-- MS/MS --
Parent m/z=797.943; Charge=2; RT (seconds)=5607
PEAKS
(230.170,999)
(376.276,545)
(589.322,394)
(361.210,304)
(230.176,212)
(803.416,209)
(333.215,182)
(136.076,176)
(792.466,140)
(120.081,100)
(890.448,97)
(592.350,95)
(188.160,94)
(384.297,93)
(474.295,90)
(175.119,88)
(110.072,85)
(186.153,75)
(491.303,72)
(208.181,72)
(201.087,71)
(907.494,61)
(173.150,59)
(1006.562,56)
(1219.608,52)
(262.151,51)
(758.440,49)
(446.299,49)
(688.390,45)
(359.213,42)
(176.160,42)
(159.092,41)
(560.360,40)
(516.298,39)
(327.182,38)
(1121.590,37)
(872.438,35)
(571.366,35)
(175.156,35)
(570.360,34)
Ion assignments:
376.276 y1
491.303 y2
592.350 y3
792.466 y5
907.494 y6
1006.562 y7
1121.590 y8
361.210 b1
474.295 b2
589.322 b3
688.390 b4
803.416 b5
890.448 b6
1219.608 b9
872.438 b6-H2O
333.215 a1
446.299 a2
230.170 whole tag
Leading candidate: (tmt)-MIDVDSLTDK(tmt) [firm, 99%]
Modified residues: a TMT 6/10/11-plex tag on the N-terminus and a TMT 6/10/11-plex tag on K10 | Monoisotopic mass: 1593.8690 Da | Share of listed intensity explained: 69% | Bonds covered: 9 of 9 | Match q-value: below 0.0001 | From protein: Xaa-Pro aminopeptidase 1 (XPNPEP1, Q9NQW7) | Position in protein: 571-580 | Taxon: Homo sapiens | Neutral mass: 1593.871 Da | Order not shown by the fragments: none

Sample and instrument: The sample under study is from Homo sapiens. Sample details: run type: fraction series; material: cells; fraction: 3. Peptides were generated by digestion with trypsin. Acquisition: HCD on Q Exactive HF.